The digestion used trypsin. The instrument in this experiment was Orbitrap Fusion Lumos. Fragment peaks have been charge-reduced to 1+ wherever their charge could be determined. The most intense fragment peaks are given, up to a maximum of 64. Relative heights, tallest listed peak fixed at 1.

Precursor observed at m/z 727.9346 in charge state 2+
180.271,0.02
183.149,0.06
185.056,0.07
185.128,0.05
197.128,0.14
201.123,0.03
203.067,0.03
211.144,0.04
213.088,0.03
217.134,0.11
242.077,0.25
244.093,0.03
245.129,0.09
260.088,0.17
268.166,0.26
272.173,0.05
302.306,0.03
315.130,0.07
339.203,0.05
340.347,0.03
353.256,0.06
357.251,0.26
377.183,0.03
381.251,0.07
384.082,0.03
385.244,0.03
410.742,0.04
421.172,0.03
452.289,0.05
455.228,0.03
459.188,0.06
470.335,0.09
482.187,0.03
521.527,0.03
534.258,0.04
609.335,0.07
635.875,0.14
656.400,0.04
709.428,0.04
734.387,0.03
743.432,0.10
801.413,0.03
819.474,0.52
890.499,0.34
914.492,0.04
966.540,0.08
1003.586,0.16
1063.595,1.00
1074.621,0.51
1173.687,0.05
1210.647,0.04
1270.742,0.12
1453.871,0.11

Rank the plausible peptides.
AIPVAIFSADIPIK 0.99

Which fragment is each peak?
357.251 y3 +PIK; 470.335 y4 +I; 656.400 y6 +AD; 743.432 y7 +S; 890.499 y8 +F; 1003.586 y9 +I; 1074.621 y10 +A; 1173.687 y11 +V; 1270.742 y12 +P; 635.875 y12++; 185.128 b2 +AI; 381.251 b4 +PV; 452.289 b5 +A; 353.256 a4; 268.166 int. PVA; 421.172 int. FSAD

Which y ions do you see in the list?
y3, y4, y6, y7, y8, y9, y10, y11 and y12.

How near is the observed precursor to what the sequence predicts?
The theoretical m/z is 727.9345, which gives an error of +0.1 ppm.